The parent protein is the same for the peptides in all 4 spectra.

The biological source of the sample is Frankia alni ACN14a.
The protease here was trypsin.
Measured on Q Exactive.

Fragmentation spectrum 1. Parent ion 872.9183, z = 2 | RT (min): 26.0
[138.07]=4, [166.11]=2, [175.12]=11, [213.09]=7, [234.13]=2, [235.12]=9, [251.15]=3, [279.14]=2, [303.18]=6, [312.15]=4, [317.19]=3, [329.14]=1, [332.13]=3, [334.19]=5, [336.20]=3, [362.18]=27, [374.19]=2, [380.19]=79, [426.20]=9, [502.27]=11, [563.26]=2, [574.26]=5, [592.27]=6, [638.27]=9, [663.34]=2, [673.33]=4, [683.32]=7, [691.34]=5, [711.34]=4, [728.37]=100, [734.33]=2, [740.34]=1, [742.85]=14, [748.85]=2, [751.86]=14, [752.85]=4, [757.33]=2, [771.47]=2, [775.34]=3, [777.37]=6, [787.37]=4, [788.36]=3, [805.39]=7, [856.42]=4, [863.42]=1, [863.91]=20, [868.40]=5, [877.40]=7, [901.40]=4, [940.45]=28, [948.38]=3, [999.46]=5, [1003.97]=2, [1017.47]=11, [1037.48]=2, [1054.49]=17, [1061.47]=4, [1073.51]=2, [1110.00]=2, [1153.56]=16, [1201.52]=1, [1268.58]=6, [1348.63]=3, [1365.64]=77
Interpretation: ELHPDVNPDPEAQQR (near certain)
Fragment annotation: y1 at 175.12, y2 at 303.18, y4 at 502.27, y6 at 728.37, y8 at 940.45, y9 at 1054.49, y10 at 1153.56, y11 at 1268.58, y12 at 1365.64, y12++ at 683.32, y13++ at 751.86, b3 at 380.19, b5 at 592.27, b6 at 691.34, b7 at 805.39, b9 at 1017.47, y6-NH3 at 711.34, y13-H2O++ at 742.85, b3-H2O at 362.18, b5-H2O at 574.26, b6-H2O at 673.33, b7-H2O at 787.37, b7-NH3 at 788.36, b9-H2O at 999.46, a6 at 663.34, precursor-H2O++ at 863.91, int(PD) at 213.09, int(HP) at 235.12, int(LH) at 251.15, int(PDV) at 312.15, int(DVN) at 329.14, int(PDVN) at 426.20, int(PDVNPD) at 638.27

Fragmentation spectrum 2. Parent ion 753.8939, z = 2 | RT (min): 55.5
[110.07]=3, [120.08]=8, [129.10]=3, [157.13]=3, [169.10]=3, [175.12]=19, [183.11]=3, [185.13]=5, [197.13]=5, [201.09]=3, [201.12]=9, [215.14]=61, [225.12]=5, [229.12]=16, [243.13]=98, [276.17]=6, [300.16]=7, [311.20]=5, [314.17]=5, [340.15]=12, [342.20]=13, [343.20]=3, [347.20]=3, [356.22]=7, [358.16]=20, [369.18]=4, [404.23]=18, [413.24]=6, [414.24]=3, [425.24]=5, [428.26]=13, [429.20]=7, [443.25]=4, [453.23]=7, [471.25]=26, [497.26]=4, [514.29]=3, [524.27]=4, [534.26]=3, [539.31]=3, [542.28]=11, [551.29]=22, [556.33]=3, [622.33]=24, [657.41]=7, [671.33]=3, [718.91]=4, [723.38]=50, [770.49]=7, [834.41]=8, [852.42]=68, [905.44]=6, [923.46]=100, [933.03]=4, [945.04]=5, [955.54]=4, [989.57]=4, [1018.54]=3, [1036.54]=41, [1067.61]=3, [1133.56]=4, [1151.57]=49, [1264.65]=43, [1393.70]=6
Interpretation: IELDLAETAFGATR (near certain)
Fragment annotation: y1 at 175.12, y2 at 276.17, y3 at 347.20, y4 at 404.23, y5 at 551.29, y6 at 622.33, y7 at 723.38, y8 at 852.42, y9 at 923.46, y10 at 1036.54, y11 at 1151.57, y12 at 1264.65, y13 at 1393.70, b2 at 243.13, b3 at 356.22, b4 at 471.25, y5-NH3 at 534.26, y8-H2O at 834.41, y9-H2O at 905.44, y10-H2O at 1018.54, y11-H2O at 1133.56, b2-H2O at 225.12, b4-H2O at 453.23, a2 at 215.14, a4 at 443.25, int(LA-CO) at 157.13, int(LA) at 185.13, int(AE) at 201.09, int(LD-CO) at 201.12, int(LD) at 229.12, int(DLA) at 300.16, int(LAE) at 314.17, int(ELD-H2O) at 340.15, int(LDL) at 342.20, int(ELD) at 358.16, int(LDLA) at 413.24, int(DLAE) at 429.20, Imm-F at 120.08

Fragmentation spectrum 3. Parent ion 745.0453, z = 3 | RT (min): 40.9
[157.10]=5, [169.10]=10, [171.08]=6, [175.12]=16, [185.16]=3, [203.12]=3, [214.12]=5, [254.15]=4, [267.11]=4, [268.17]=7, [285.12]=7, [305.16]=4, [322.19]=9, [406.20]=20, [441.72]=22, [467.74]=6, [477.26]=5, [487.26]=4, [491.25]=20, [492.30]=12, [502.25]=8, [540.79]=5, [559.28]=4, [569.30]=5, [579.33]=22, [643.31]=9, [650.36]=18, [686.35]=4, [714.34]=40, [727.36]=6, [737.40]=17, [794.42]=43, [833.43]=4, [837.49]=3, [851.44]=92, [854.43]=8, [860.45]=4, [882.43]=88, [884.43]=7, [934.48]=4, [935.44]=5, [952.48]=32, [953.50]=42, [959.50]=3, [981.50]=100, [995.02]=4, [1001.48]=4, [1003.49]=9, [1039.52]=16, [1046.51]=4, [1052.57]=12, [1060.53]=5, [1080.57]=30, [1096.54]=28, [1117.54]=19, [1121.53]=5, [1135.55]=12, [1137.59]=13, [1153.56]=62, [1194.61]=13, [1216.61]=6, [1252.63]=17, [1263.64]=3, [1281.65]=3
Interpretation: IRDEEAPAVVGGSTGGSASGLFR (near certain)
Fragment annotation: y1 at 175.12, y2 at 322.19, y4 at 492.30, y5 at 579.33, y6 at 650.36, y7 at 737.40, y8 at 794.42, y9 at 851.44, y10 at 952.48, y11 at 1039.52, y12 at 1096.54, y13 at 1153.56, y14 at 1252.63, y22++ at 1060.53, b5 at 643.31, b6 at 714.34, b7++ at 406.20, b8 at 882.43, b8++ at 441.72, b9 at 981.50, b9++ at 491.25, b10 at 1080.57, b10++ at 540.79, b11 at 1137.59, b11++ at 569.30, b12 at 1194.61, b13 at 1281.65, y2-NH3 at 305.16, y9-H2O at 833.43, y10-H2O at 934.48, y10-H2O++ at 467.74, y13-H2O at 1135.55, b13-H2O at 1263.64, a8 at 854.43, a10 at 1052.57, int(VG) at 157.10, int(AP) at 169.10, int(VGG) at 214.12, int(PAV) at 268.17

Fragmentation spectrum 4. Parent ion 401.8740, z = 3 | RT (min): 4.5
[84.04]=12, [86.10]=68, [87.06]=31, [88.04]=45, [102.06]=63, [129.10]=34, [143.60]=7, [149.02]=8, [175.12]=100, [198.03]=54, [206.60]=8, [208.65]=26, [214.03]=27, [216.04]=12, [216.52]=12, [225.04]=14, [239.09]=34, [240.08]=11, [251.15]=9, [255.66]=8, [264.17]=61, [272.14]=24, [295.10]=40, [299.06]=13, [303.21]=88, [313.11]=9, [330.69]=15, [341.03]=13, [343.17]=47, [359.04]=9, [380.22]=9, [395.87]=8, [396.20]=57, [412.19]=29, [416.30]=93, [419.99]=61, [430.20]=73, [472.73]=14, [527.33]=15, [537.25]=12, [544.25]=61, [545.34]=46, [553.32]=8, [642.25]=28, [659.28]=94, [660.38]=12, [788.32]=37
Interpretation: RDASNDEIKR (near certain)
Fragment annotation: y1 at 175.12, y2 at 303.21, y3 at 416.30, y3++ at 208.65, y4 at 545.34, y5++ at 330.69, b2 at 272.14, b3 at 343.17, b4 at 430.20, b5 at 544.25, b6 at 659.28, b7 at 788.32, y2-NH3++ at 143.60, y4-H2O at 527.33, y4-H2O++ at 264.17, b4-H2O at 412.19, b4-H2O++ at 206.60, b6-NH3 at 642.25, precursor-H2O+++ at 395.87, precursor-NH3+++ at 396.20, Imm-E-H2O at 84.04, Imm-L/I at 86.10, Imm-N at 87.06, Imm-D at 88.04, Imm-E at 102.06

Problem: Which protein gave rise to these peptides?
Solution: Chaperone protein DnaJ (dnaJ, Q0RP77).

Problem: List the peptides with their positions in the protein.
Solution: RDASNDEIKR (13-22), ELHPDVNPDPEAQQR (30-44), IELDLAETAFGATR (121-134), IRDEEAPAVVGGSTGGSASGLFR (351-373).

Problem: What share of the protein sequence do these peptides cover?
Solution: 62 of 381 residues, which is 16%.